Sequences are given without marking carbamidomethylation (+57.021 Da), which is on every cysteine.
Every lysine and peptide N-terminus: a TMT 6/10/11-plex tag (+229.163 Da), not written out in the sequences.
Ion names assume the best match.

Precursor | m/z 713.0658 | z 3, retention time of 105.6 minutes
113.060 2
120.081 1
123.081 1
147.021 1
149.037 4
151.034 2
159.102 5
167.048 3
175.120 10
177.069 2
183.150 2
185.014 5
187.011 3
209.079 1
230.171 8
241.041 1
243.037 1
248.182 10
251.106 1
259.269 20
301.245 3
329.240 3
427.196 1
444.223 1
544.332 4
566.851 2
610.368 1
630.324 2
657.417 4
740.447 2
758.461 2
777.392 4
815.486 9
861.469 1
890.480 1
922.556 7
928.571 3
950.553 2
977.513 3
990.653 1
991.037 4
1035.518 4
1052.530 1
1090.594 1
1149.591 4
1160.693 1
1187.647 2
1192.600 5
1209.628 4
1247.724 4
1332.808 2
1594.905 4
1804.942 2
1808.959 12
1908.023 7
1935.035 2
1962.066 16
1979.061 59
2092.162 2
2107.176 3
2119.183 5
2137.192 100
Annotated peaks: -
Best hit: none found

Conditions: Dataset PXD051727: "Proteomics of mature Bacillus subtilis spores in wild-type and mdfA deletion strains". Organism(s): Bacillus subtilis PY79. Sample details: strain: PY79; material: mature spores; extract: high pH reversed-phase peptide fraction; fraction: 8. Proteolysis: trypsin. Spectrometer: Orbitrap Fusion.